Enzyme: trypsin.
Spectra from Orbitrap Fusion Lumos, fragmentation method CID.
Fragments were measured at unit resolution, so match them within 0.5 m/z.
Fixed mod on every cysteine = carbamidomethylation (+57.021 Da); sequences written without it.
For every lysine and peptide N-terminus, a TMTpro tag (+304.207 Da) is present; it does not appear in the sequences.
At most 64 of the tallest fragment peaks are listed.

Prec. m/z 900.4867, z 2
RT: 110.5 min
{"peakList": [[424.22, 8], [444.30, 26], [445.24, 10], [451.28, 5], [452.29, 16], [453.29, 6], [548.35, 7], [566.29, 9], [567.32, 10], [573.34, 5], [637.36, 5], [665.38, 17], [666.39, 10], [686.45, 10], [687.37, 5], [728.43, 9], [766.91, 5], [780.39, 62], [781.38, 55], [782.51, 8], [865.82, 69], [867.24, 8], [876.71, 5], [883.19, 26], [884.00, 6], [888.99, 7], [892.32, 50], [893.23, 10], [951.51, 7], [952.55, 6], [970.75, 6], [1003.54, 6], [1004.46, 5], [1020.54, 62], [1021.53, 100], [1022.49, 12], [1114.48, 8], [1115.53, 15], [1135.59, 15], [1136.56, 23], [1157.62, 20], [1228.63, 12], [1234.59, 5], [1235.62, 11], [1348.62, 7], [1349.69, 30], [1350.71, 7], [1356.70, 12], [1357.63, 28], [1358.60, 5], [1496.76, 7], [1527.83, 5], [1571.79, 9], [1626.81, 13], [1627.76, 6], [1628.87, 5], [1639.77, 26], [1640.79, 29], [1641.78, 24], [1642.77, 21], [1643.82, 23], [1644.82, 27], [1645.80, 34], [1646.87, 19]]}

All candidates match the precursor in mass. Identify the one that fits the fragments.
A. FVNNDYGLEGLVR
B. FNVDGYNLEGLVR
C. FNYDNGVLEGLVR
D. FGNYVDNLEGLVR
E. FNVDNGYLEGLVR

The answer is E, FNVDNGYLEGLVR. Tally of matched b and y ions: 11 for A, 13 for B, 9 for C, 7 for D and 15 for E.

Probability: 99%
Fragment assignments: y_4 (444.30); y_5 (573.34); y_6 (686.45); y_9 (1020.54); y_10 (1135.59); y_11 (1234.59); y_12 (1348.62); b_1 (452.29); b_2 (566.29); b_3 (665.38); b_4 (780.39); b_6 (951.51); b_7 (1114.48); b_9 (1356.70); y_9-NH3 (1003.54); b_2-H2O (548.35); a_1 (424.22); a_3 (637.36); precursor-NH3 2+ (892.32); y_4 isotope (445.24); b_1 isotope (453.29); y_6 isotope (687.37); y_9-NH3 isotope (1004.46)